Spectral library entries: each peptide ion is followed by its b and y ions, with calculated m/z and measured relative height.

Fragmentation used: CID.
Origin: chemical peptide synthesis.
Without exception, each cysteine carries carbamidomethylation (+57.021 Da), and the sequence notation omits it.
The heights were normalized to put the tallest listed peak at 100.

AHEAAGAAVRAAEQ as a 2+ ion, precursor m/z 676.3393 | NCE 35
209.103  22 <b2>
276.119  4 <y2>
304.643  1 <b7(2+)>
338.146  29 <b3>
347.156  2 <y3>
389.696  1 <b9(2+)>
409.183  18 <b4>
418.193  5 <y4>
436.733  1 <y9(2+)>
467.746  2 <b10(2+)>
472.251  1 <y10(2+)>
480.220  42 <b5>
537.242  15 <b6>
538.783  18 <b12(2+)>
572.291  1 <y12(2+)>
574.294  36 <y5>
603.305  100 <b13(2+)>
608.279  32 <b7>
640.821  10 <y13(2+)>
673.363  1 <y6>
679.316  18 <b8>
744.400  43 <y7>
778.384  31 <b9>
815.437  22 <y8>
872.458  94 <y9>
934.485  16 <b10>
943.496  50 <y10>
1005.522  8 <b11>
1014.533  55 <y11>
1076.560  33 <b12>
1143.575  66 <y12>
1205.602  21 <b13>
1280.634  1 <y13>

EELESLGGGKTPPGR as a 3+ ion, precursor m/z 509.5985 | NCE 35
175.119  1 <y1>
213.627  9 <y4(2+)>
232.140  1 <y2>
259.092  3 <b2>
264.150  8 <y5(2+)>
328.198  1 <y6(2+)>
329.193  7 <y3>
372.177  2 <b3>
385.219  14 <y8(2+)>
413.730  71 <y9(2+)>
426.246  59 <y4>
470.272  39 <y10(2+)>
500.751  27 <b10(2+)>
501.219  5 <b4>
513.788  16 <y11(2+)>
527.294  21 <y5>
551.275  3 <b11(2+)>
578.309  100 <y12(2+)>
588.251  1 <b5>
634.852  40 <y13(2+)>
648.328  2 <b13(2+)>
655.389  3 <y6>
676.838  1 <b14(2+)>
699.373  2 <y14(2+)>
701.335  1 <b6>
712.410  2 <y7>
758.357  1 <b7>
769.432  1 <y8>
815.378  1 <b8>
826.453  6 <y9>
872.400  1 <b9>
1000.495  1 <b10>
1101.542  1 <b11>

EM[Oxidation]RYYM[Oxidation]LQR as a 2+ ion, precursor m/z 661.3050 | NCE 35
277.085  5 <b2>
303.178  16 <y2>
380.160  4 <b5(2+)>
416.262  72 <y3>
433.186  32 <b3>
445.215  17 <y6(2+)>
453.678  22 <b6(2+)>
510.220  13 <b7(2+)>
523.266  20 <y7(2+)>
563.297  48 <y4>
574.249  9 <b8(2+)>
726.360  57 <y5>
889.424  80 <y6>
906.348  30 <b6>
1019.432  27 <b7>
1045.525  5 <y7>
1147.491  100 <b8>
1192.560  7 <y8>

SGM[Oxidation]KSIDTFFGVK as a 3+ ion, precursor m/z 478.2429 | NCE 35
145.061  7 <b2>
147.113  8 <y1>
152.105  1 <y3(2+)>
210.599  1 <b4(2+)>
225.639  5 <y4(2+)>
246.181  4 <y2>
254.115  4 <b5(2+)>
292.096  10 <b3>
299.173  12 <y5(2+)>
303.203  27 <y3>
310.657  22 <b6(2+)>
349.697  39 <y6(2+)>
368.171  93 <b7(2+)>
407.211  40 <y7(2+)>
418.695  42 <b8(2+)>
420.191  13 <b4>
450.271  100 <y4>
463.753  8 <y8(2+)>
492.229  16 <b9(2+)>
507.223  18 <b5>
507.269  18 <y9(2+)>
565.763  11 <b10(2+)>
571.316  22 <y10(2+)>
594.274  25 <b11(2+)>
597.340  71 <y5>
620.307  40 <b6>
643.808  16 <b12(2+)>
644.834  53 <y11(2+)>
673.345  27 <y12(2+)>
698.387  73 <y6>
735.334  30 <b7>
813.414  76 <y7>
836.382  12 <b8>
926.498  1 <y8>
983.450  4 <b9>
1013.530  1 <y9>
1187.540  1 <b11>

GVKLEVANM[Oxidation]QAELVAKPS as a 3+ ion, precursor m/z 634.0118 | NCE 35
203.103  12 <y2>
251.155  1 <y5(2+)>
264.163  1 <b5(2+)>
285.192  1 <b3>
307.697  1 <y6(2+)>
331.198  6 <y3>
349.216  1 <b7(2+)>
372.219  1 <y7(2+)>
398.276  1 <b4>
402.235  6 <y4>
406.237  1 <b8(2+)>
407.737  1 <y8(2+)>
479.755  2 <b9(2+)>
501.303  9 <y5>
527.319  3 <b5>
543.784  2 <b10(2+)>
545.284  2 <y10(2+)>
579.303  3 <b11(2+)>
602.306  3 <y11(2+)>
614.387  8 <y6>
626.387  2 <b6>
637.824  1 <y12(2+)>
643.824  2 <b12(2+)>
687.358  3 <y13(2+)>
697.424  3 <b7>
700.366  10 <b13(2+)>
743.430  7 <y7>
749.900  17 <b14(2+)>
751.880  1 <y14(2+)>
785.419  37 <b15(2+)>
808.422  2 <y15(2+)>
811.467  1 <b8>
814.467  3 <y8>
849.466  100 <b16(2+)>
872.469  1 <y16(2+)>
897.993  2 <b17(2+)>
922.003  1 <y17(2+)>
942.525  1 <y9>
958.503  1 <b9>
1086.561  1 <b10>
1089.561  1 <y10>
1157.598  1 <b11>
1203.604  1 <y11>
1286.641  1 <b12>
1373.709  1 <y13>
1399.725  1 <b13>
1498.793  1 <b14>
1569.830  1 <b15>

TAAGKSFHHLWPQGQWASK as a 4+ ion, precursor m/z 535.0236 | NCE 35
153.095  1 <y3(2+)>
173.092  2 <b2>
215.126  2 <b5(2+)>
234.145  3 <y2>
244.129  1 <b3>
246.134  1 <y4(2+)>
267.473  1 <b8(3+)>
301.151  2 <b4>
305.182  2 <y3>
310.164  2 <y5(2+)>
313.159  1 <b9(3+)>
332.177  1 <b7(2+)>
338.674  2 <y6(2+)>
350.854  1 <b10(3+)>
412.881  10 <b11(3+)>
429.246  4 <b5>
445.232  9 <b12(3+)>
446.563  3 <y11(3+)>
451.230  80 <y8(2+)>
469.236  6 <b9(2+)>
487.918  42 <b13(3+)>
491.261  22 <y4>
492.249  10 <y12(3+)>
506.925  28 <b14(3+)>
516.278  29 <b6>
525.778  77 <b10(2+)>
541.272  1 <y13(3+)>
544.270  4 <y9(2+)>
549.611  9 <b15(3+)>
570.283  2 <y14(3+)>
611.638  7 <b16(3+)>
612.981  8 <y15(3+)>
618.817  100 <b11(2+)>
619.320  100 <y5>
635.317  10 <b17(3+)>
655.667  34 <y17(3+)>
663.346  4 <b7>
664.327  12 <b18(3+)>
667.344  9 <b12(2+)>
669.341  4 <y11(2+)>
676.341  35 <y6>
731.373  22 <b13(2+)>
737.871  4 <y12(2+)>
759.884  6 <b14(2+)>
800.405  1 <b8>
804.400  2 <y7>
811.405  1 <y13(2+)>
823.913  4 <b15(2+)>
854.921  1 <y14(2+)>
901.453  4 <y8>
916.953  1 <b16(2+)>
937.464  1 <b9>
952.471  1 <b17(2+)>
982.998  1 <y17(2+)>
995.987  1 <b18(2+)>
1050.548  1 <b10>
1087.532  1 <y9>
1236.627  1 <b11>

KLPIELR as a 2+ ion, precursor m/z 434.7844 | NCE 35
175.119  1 <y1>
242.186  12 <b2>
265.668  1 <y4(2+)>
288.203  10 <y2>
291.186  1 <b5(2+)>
314.195  16 <y5(2+)>
339.239  1 <b3>
347.729  1 <b6(2+)>
370.737  11 <y6(2+)>
417.246  4 <y3>
452.323  1 <b4>
530.330  2 <y4>
581.366  5 <b5>
627.382  100 <y5>
694.450  1 <b6>
740.466  19 <y6>

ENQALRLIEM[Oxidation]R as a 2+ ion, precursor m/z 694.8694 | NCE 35
244.093  1 <b2>
322.154  17 <y2>
339.186  1 <y5(2+)>
372.151  1 <b3>
413.233  1 <b7(2+)>
417.237  1 <y6(2+)>
443.188  1 <b4>
451.197  3 <y3>
469.775  1 <b8(2+)>
473.779  1 <y7(2+)>
509.297  2 <y8(2+)>
534.296  1 <b9(2+)>
556.273  2 <b5>
564.281  4 <y4>
607.814  1 <b10(2+)>
630.348  47 <y10(2+)>
677.365  17 <y5>
712.374  4 <b6>
825.458  3 <b7>
833.466  1 <y6>
938.542  16 <b8>
946.550  1 <y7>
1017.587  1 <y8>
1067.584  100 <b9>
1145.646  1 <y9>
1214.620  5 <b10>
1259.689  1 <y10>

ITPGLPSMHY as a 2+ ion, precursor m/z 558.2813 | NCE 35
182.081  1 <y1>
215.139  4 <b2>
312.192  1 <b3>
319.140  1 <y2>
369.213  1 <b4>
374.178  1 <y6(2+)>
402.689  1 <y7(2+)>
450.181  1 <y3>
451.215  100 <y8(2+)>
482.297  3 <b5>
501.739  2 <y9(2+)>
537.213  1 <y4>
579.350  1 <b6>
634.265  5 <y5>
666.382  1 <b7>
747.349  1 <y6>
797.423  1 <b8>
804.371  1 <y7>
901.424  15 <y8>
934.482  1 <b9>
1002.471  1 <y9>

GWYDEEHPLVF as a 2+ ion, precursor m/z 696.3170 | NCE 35
244.108  11 <b2>
265.155  6 <y2>
371.200  1 <y6(2+)>
378.239  1 <y3>
407.171  5 <b3>
435.721  1 <y7(2+)>
459.175  1 <b7(2+)>
475.292  11 <y4>
493.235  1 <y8(2+)>
522.198  4 <b4>
564.243  5 <b9(2+)>
574.767  6 <y9(2+)>
612.350  7 <y5>
613.777  100 <b10(2+)>
651.241  5 <b5>
741.393  5 <y6>
780.284  4 <b6>
870.436  5 <y7>
917.342  17 <b7>
985.463  16 <y8>
1014.395  1 <b8>
1127.479  13 <b9>
1148.526  18 <y9>
1226.548  22 <b10>